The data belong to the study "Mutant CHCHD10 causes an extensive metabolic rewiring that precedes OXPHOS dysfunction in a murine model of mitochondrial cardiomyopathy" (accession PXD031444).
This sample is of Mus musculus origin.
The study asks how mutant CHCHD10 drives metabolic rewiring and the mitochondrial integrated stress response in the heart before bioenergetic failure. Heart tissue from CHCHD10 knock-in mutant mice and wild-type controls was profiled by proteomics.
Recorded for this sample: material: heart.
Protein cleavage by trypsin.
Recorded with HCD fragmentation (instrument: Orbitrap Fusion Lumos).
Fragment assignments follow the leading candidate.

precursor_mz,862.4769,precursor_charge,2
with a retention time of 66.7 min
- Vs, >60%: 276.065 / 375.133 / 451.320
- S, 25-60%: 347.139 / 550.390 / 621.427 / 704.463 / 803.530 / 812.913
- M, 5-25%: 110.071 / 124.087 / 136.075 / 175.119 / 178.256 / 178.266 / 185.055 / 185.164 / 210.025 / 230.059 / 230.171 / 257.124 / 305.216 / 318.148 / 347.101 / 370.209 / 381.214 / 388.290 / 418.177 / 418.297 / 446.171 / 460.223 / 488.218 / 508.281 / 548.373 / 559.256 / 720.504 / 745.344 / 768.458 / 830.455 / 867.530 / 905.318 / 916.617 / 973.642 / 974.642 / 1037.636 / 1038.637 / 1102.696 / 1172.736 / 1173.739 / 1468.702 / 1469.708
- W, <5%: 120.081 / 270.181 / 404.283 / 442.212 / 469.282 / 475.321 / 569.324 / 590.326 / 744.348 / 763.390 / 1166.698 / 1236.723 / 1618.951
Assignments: 451.320 y1, 550.390 y2, 621.427 y3, 768.458 y4, 867.530 y5, 1037.636 y7, 1236.723 y9, 276.065 b2, 375.133 b3, 488.218 b4, 559.256 b5, 704.463 y4-CH4SO, 803.530 y5-CH4SO, 916.617 y6-CH4SO, 973.642 y7-CH4SO, 1172.736 y9-CH4SO, 347.139 a3, 460.223 a4, 257.124 internal AQG, 270.181 internal GIV, 318.148 internal VM[+15.9949]A, 370.209 internal IAQG, 305.216 cleaved tag, 974.642 y7-CH4SO isotope, 1038.637 y7 isotope, 1173.739 y9-CH4SO isotope
Call: C[+57.0215]DVIAQGIVM[+15.9949]AVK[+304.2071]
Confidence: secure
Modifications: carbamidomethylation on C1, oxidation on M10 and a TMTpro tag on K13 | Formula: C68[13C]7H131N17[15N]2O22S2 | Theoretical neutral mass: 1722.9333 Da | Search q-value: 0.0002 | Organism: Mus musculus | Observed mass: 1722.939 Da | Residues the ladder does not order: C1-D2, G7-I8